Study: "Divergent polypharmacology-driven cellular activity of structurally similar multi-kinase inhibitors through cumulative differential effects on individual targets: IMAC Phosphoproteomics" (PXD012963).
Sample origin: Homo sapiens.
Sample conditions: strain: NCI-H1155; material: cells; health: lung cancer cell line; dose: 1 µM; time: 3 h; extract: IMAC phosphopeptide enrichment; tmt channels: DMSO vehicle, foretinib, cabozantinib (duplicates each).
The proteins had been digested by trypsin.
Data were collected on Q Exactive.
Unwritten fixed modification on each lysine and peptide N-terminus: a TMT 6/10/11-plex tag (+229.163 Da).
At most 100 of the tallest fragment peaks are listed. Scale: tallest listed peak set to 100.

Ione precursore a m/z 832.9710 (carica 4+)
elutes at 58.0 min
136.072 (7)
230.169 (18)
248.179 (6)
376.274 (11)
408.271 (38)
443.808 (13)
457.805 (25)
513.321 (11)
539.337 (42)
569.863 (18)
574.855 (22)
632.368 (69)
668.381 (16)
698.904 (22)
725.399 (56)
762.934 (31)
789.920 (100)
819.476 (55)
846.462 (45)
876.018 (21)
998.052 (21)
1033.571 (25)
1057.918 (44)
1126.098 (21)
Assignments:
ion	m/z
intact tag	230.17
y1	376.27
b3²⁺	408.27
b4²⁺	457.81
y4²⁺	513.32
y2	539.34
y5²⁺	569.86
b6²⁺	574.86
b7²⁺	632.37
y3	668.38
y7²⁺	698.90
b9²⁺	725.40
y8²⁺	762.93
b10²⁺	789.92
y9²⁺	819.48
b11²⁺	846.46
y10²⁺	876.02
y12²⁺	998.05
y13²⁺	1033.57
Possible peptides:
- KVEVYADADEILQEEIKEYK - 99%
Modifications: only the fixed ones
Cleavages seen: 15 of 19
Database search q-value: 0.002
Neutral mass: 3327.855 Da
Order not shown by the fragments: K1-E3, Y5-A6